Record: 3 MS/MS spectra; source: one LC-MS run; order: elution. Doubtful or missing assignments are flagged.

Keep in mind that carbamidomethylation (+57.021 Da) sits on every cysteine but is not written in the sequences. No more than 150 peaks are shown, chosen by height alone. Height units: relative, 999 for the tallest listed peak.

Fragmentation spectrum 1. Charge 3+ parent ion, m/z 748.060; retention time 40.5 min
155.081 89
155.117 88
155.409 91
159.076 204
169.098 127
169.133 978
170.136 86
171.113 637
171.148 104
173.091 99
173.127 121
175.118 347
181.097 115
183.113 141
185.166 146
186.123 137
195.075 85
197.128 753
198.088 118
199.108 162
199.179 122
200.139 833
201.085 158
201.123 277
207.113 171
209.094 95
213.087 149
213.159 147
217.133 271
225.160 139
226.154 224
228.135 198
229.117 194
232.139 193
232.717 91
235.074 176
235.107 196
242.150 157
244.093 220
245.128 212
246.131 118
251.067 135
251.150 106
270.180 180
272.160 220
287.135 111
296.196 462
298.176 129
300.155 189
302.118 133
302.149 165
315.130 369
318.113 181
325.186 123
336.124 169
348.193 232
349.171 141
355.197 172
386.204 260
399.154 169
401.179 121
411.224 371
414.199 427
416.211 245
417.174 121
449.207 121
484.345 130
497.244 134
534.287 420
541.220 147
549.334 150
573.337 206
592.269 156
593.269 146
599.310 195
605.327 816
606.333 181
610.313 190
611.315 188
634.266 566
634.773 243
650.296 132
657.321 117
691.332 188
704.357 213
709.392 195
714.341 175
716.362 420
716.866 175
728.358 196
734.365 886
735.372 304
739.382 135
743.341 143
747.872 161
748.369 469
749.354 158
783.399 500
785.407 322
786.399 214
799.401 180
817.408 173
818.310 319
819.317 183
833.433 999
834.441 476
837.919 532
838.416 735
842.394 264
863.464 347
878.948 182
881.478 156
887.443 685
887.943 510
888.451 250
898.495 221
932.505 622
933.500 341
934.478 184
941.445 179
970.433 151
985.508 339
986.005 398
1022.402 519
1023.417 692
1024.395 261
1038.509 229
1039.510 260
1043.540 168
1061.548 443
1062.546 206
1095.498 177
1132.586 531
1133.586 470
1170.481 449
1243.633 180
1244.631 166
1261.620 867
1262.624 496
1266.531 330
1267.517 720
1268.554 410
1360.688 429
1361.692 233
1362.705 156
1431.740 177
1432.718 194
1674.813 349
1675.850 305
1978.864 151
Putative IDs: {"IGTPVVN[+0.9840]GAAVEAEVVEAGKSDK as its M+1 isotope": 0.90}
Protein's organism: Pseudoramibacter alactolyticus
Order taken from the database: I1-G2, P4-V5, N7-A9, G19-K20, S21-K23
Marked peaks: 833.43 (y8), 734.37 (y7), 1261.62 (y12), 605.33 (y6), 838.42 (y17^2 isotope), 887.44 (y18^2), 171.11 (b2), 932.51 (y9), 837.92 (y17^2), 1132.59 (y11), 887.94 (y18^2 isotope), 1262.62 (y12 isotope), 834.44 (y8 isotope), 1133.59 (y11 isotope), 296.20 (internal-PVV), 1061.55 (y10), 1360.69 (y13), 534.29 (y5), 716.36 (y14^2), 986.01 (y20^2 isotope), 411.22 (internal-PVVN[+0.9840]), 315.13 (internal-N[+0.9840]GAA), 1674.81 (y17), 863.46 (b10-H2O), 985.51 (y20^2), 735.37 (y7 isotope), 386.20 (internal-EAGK), 1039.51 (b22-NH3^2), 888.45 (y18^2 2nd isotope), 1361.69 (y13 isotope), 272.16 (b3), 244.09 (internal-N[+0.9840]GA), 1062.55 (y10 isotope), 300.16 (internal-AVE), 878.95 (y18-NH3^2), 606.33 (y6 isotope), 1243.63 (y12-H2O), 1431.74 (y14), 716.87 (y14^2 isotope), 355.20 (internal-GTPV), 1043.54 (y10-H2O), 1244.63 (y12-H2O isotope), 242.15 (internal-AAV), 1362.71 (y13 2nd isotope), 881.48 (b10), 549.33 (b6-H2O), 349.17 (y3), 298.18 (internal-TPV)

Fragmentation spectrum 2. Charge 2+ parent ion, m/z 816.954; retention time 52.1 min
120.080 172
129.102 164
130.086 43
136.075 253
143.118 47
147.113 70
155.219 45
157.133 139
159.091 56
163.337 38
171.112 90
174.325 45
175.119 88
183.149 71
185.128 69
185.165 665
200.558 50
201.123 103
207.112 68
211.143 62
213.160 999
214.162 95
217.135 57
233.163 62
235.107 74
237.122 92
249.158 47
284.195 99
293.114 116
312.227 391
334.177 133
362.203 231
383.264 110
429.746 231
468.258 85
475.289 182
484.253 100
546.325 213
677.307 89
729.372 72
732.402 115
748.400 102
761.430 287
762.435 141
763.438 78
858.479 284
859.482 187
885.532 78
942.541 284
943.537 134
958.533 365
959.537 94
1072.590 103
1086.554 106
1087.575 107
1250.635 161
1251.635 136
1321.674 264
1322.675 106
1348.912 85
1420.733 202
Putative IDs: {"VIVAYEPIW[+15.9949]AIGTGK": 0.45, "VIVAYEP[+15.9949]IWAIGTGK": 0.30, "anything else": 0.25}
Marked peaks (first sequence): 213.16 (b2), 185.17 (a2), 312.23 (b3), 958.53 (y9), 1321.67 (y12), 136.08 (imm Y), 362.20 (y4), 546.33 (b5), 1420.73 (y13), 475.29 (y5), 129.10 (y1-H2O), 1250.64 (y11), 157.13 (internal-AI-CO), 1251.64 (y11 isotope), 334.18 (internal-VAY), 293.11 (internal-YE), 383.26 (b4), 1087.58 (b9), 1322.68 (y12 isotope), 748.40 (y7), 484.25 (internal-PIW[+15.9949]A), 284.20 (internal-IVA), 214.16 (b2 isotope), 959.54 (y9 isotope), 171.11 (internal-VA), 235.11 (internal-AY), 183.15 (internal-PI-CO), 147.11 (y1), 185.13 (internal-AI), 207.11 (internal-AY-CO), 211.14 (internal-PI), 159.09 (imm W), 143.12 (internal-VA-CO), 130.09 (y1-NH3)

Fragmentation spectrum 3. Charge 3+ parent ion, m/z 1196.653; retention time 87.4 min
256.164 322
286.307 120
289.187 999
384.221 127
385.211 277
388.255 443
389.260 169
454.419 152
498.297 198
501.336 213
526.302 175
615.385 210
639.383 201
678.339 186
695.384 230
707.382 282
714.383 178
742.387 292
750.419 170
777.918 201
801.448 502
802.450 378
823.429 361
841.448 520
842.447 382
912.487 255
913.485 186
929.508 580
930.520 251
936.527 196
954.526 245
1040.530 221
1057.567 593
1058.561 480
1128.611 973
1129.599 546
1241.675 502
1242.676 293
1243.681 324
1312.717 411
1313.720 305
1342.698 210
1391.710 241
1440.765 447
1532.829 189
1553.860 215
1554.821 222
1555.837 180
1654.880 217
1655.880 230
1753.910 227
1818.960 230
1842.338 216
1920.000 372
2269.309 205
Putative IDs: {"IAALEGGTGAIATASGAAAITYTLQALAQQGENIVAAK as its M+2 isotope": 0.90}
Protein's organism: Pseudoramibacter alactolyticus
Order taken from the database: I1-A3, L4-E5, G6-A10, A12-A19, I20-Y22, G31-E32, A36-K38
Marked peaks: 289.19 (y3), 1128.61 (y11), 1057.57 (y10), 929.51 (y9), 841.45 (b10), 1241.68 (y12), 801.45 (y8), 1440.77 (y14), 388.26 (y4), 1312.72 (y13), 842.45 (b10 isotope), 802.45 (y8 isotope), 823.43 (b10-H2O), 1243.68 (y12 2nd isotope), 256.16 (b3), 1313.72 (y13 isotope), 1242.68 (y12 isotope), 385.21 (internal-AALE), 912.49 (y9-NH3), 954.53 (b11), 1655.88 (y16 isotope), 695.38 (b8-H2O), 1554.82 (b19), 1040.53 (y10-NH3), 1654.88 (y16), 1553.86 (y15), 501.34 (y5), 615.39 (y6), 498.30 (b5), 936.53 (b11-H2O), 913.49 (y9-NH3 isotope), 1555.84 (b19 isotope), 389.26 (y4 isotope), 384.22 (internal-QALA)

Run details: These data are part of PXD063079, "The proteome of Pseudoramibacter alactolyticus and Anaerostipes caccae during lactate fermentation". Species in the dataset: Anaerostipes caccae and Pseudoramibacter alactolyticus. The sample: material: cells; time: mid-exponential phase. Digestion of the proteins employed trypsin. Instrument: Q Exactive, HCD.